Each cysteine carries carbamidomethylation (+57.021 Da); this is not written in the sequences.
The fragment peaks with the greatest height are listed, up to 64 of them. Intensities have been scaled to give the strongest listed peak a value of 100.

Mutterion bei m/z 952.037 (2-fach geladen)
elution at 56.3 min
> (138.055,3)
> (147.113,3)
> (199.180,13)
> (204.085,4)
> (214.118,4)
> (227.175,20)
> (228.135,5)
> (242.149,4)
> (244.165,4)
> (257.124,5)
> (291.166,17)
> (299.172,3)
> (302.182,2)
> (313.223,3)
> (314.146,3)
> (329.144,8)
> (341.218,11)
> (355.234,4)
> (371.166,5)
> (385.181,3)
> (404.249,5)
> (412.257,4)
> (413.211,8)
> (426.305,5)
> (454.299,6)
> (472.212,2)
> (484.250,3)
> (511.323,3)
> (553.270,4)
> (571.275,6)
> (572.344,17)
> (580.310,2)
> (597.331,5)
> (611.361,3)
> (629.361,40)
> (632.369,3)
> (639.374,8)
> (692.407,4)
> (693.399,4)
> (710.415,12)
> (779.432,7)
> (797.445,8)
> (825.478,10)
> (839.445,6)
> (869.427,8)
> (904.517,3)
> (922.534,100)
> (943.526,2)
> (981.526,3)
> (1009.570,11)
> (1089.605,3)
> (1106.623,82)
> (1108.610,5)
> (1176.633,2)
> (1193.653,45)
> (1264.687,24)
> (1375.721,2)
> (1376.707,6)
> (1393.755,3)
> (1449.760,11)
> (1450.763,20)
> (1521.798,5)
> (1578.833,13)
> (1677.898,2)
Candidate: LIVGAGQASPSPPVGPALGSK - 0.99
Mods: none; Chemical formula: C85H143N23O26; Calculated mass: 1902.0575 Da; Bond coverage: 14 of 20; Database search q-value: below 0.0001; Organism: Sordaria macrospora; Precursor neutral mass: 1902.059 Da
Fragment ions:
> (138.055,3) [?]
> (147.113,3) [y1]
> (199.180,13) [a2]
> (204.085,4) [?]
> (214.118,4) [?]
> (227.175,20) [b2]
> (228.135,5) [internal VGA]
> (242.149,4) [internal ALG]
> (244.165,4) [?]
> (257.124,5) [internal AGQ]
> (291.166,17) [y3]
> (299.172,3) [?]
> (302.182,2) [?]
> (313.223,3) [?]
> (314.146,3) [internal GAGQ]
> (329.144,8) [?]
> (341.218,11) [internal IVGA]
> (355.234,4) [?]
> (371.166,5) [?]
> (385.181,3) [?]
> (404.249,5) [y4]
> (412.257,4) [?]
> (413.211,8) [?]
> (426.305,5) [a5]
> (454.299,6) [b5]
> (472.212,2) [?]
> (484.250,3) [?]
> (511.323,3) [b6]
> (553.270,4) [?]
> (571.275,6) [?]
> (572.344,17) [y6]
> (580.310,2) [?]
> (597.331,5) [y13++]
> (611.361,3) [y7-H2O]
> (629.361,40) [y7]
> (632.369,3) [?]
> (639.374,8) [b7]
> (692.407,4) [b8-H2O]
> (693.399,4) [b8-NH3]
> (710.415,12) [b8]
> (779.432,7) [b9-H2O]
> (797.445,8) [b9]
> (825.478,10) [y9]
> (839.445,6) [?]
> (869.427,8) [?]
> (904.517,3) [y10-H2O]
> (922.534,100) [y10]
> (943.526,2) [p-NH3++]
> (981.526,3) [b11]
> (1009.570,11) [y11]
> (1089.605,3) [y12-NH3]
> (1106.623,82) [y12]
> (1108.610,5) [?]
> (1176.633,2) [y13-NH3]
> (1193.653,45) [y13]
> (1264.687,24) [y14]
> (1375.721,2) [y15-NH3]
> (1376.707,6) [?]
> (1393.755,3) [?]
> (1449.760,11) [y16]
> (1450.763,20) [?]
> (1521.798,5) [?]
> (1578.833,13) [?]
> (1677.898,2) [?]

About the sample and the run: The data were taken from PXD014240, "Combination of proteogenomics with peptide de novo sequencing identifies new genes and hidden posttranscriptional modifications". Organism(s): Sordaria macrospora. Sample conditions: strain: R19027 (wild type); genotype: wild type; genome: PRJNA391581; material: mycelium; time: 7 days; medium: BMM liquid medium; method: trypsin digestion, pH 8. The digesting enzyme was trypsin.